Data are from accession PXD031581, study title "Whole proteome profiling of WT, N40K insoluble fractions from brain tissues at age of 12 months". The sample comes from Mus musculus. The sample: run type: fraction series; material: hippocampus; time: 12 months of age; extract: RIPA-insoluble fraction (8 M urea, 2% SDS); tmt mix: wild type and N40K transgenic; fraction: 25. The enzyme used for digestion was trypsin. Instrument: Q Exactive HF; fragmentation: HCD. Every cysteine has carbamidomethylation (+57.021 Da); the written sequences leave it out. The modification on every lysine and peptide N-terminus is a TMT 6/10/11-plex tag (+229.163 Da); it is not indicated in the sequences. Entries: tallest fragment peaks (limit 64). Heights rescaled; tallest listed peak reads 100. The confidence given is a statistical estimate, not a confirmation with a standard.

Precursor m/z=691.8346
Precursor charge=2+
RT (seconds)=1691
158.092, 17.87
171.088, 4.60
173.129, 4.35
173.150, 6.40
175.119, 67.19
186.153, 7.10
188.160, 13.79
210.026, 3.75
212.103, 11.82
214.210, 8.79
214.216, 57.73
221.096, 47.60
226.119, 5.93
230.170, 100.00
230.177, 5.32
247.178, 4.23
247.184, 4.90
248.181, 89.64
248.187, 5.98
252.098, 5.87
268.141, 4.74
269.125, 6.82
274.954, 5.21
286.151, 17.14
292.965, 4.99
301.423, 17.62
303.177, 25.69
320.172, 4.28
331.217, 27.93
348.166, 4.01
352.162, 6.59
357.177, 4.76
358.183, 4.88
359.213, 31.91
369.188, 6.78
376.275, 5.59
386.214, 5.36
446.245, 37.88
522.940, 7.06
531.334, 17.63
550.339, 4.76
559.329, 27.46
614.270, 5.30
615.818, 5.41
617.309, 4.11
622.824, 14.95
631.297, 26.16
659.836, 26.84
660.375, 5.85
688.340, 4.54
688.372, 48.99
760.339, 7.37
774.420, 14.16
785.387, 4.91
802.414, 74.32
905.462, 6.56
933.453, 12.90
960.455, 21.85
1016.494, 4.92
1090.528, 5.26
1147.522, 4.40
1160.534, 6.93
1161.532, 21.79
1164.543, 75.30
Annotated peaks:
- y1, 175.119
- y2, 303.177
- b1, 359.213
- b2, 446.245
- b3, 559.329
- b4, 688.372
- b5, 802.414
- b6, 933.453
- y1-NH3, 158.092
- y2-NH3, 286.151
- y3-CH4SO, 386.214
- y5-CH4SO, 631.297
- y6-CH4SO, 760.339
- y8-CH4SO, 960.455
- b5-NH3, 785.387
- b7-CH4SO, 1016.494
- a1, 331.217
- a3, 531.334
- a4, 660.375
- a5, 774.420
- a6, 905.462
- precursor-CH4SO++, 659.836
- int LEN, 357.177
- tag ion, 230.170
Interpretation: ESLENMM[+15.9949]QR - 0.90; else ESLENM[+15.9949]MQR - 0.05
Mods: oxidation on M7 | Elemental formula: C52[13C]4H96N15[15N]O20S2 | Share of listed intensity explained: 55% | Bond coverage: 8 of 8 | Organism: Mus musculus